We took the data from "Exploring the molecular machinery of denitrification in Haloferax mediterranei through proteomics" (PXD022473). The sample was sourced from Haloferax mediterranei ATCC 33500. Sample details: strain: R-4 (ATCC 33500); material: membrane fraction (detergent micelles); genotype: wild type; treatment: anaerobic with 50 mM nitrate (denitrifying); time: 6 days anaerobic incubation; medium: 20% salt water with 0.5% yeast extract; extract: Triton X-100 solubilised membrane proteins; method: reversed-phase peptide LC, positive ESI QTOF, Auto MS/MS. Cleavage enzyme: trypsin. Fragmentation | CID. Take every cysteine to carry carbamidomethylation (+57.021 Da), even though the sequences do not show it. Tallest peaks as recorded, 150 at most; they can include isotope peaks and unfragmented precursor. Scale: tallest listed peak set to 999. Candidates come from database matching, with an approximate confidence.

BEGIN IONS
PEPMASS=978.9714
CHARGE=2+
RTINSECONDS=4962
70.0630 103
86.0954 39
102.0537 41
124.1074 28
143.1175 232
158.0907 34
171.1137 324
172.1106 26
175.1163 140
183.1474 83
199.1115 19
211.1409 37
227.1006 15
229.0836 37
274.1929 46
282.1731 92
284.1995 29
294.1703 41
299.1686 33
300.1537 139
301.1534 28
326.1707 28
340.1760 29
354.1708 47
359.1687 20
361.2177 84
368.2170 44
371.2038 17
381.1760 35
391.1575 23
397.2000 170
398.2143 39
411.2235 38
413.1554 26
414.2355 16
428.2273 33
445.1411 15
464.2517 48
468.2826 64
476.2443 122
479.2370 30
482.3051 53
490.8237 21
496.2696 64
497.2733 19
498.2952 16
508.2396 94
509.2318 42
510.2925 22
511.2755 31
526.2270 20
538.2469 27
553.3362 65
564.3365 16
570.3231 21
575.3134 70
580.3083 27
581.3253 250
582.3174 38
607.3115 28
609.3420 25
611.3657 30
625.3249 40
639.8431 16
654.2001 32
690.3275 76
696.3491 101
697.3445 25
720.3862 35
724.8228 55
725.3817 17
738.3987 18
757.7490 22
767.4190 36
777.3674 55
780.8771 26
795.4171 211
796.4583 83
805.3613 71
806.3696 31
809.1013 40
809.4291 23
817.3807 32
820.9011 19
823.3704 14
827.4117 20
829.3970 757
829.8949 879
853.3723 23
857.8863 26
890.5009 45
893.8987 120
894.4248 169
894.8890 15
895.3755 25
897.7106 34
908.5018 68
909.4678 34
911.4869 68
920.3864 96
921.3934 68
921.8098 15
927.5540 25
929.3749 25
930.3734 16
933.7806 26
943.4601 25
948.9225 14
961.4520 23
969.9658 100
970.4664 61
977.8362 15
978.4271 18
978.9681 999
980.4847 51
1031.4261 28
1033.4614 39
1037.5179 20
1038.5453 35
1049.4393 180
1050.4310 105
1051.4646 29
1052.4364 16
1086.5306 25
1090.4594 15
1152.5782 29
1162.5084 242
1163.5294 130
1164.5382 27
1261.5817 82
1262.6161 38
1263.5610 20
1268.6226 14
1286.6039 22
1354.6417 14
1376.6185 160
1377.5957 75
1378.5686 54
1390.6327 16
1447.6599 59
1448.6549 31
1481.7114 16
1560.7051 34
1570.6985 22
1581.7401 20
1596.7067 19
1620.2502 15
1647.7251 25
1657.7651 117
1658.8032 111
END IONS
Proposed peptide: AVEPLADVLEDDDVDSVR [99%]
Mods: none
Formula: C82H133N21O34
Theoretical neutral mass: 1955.9324 Da
Mass error: -2.1 ppm
Matched intensity: 65%
Bond coverage: 16 of 17
From protein: HEAT repeat domain-containing protein (HFX_1018, I3R3C6)
Position in protein: 351-368
Species: Haloferax mediterranei
Measured neutral mass: 1955.928 Da
Residues whose order the peaks leave open: S16-V17
Assignments: imm(P) = 70.0630, imm(L/I) = 86.0954, imm(E) = 102.0537, a2 = 143.1175, y1-NH3 = 158.0907, b2 = 171.1137, y1 = 175.1163, PL-CO internal = 183.1474, PL internal = 211.1409, EP internal = 227.1006, b3 = 300.1537, VEP internal = 326.1707, y3 = 361.2177, b4 = 397.2000, EPLA internal = 411.2235, y4 = 476.2443, b5 = 510.2925, y5 = 575.3134, b6 = 581.3253, y6 = 690.3275, b7 = 696.3491, y14^2 = 780.8771, b8 = 795.4171, y7 = 805.3613, y7+i = 806.3696, y15^2 = 829.3970, y15^2+i = 829.8949, b9-H2O = 890.5009, y16^2 = 893.8987, b9 = 908.5018, y8 = 920.3864, y8+i = 921.3934, y17^2 = 943.4601, p-H2O^2 = 969.9658, p-H2O^2+i = 970.4664, p^2 = 978.9681, y9-H2O = 1031.4261, y9 = 1049.4393, b11 = 1152.5782, y10 = 1162.5084, y11 = 1261.5817, y12 = 1376.6185, y13 = 1447.6599, y13+i = 1448.6549, b14 = 1481.7114, y14 = 1560.7051, b15 = 1596.7067, y15 = 1657.7651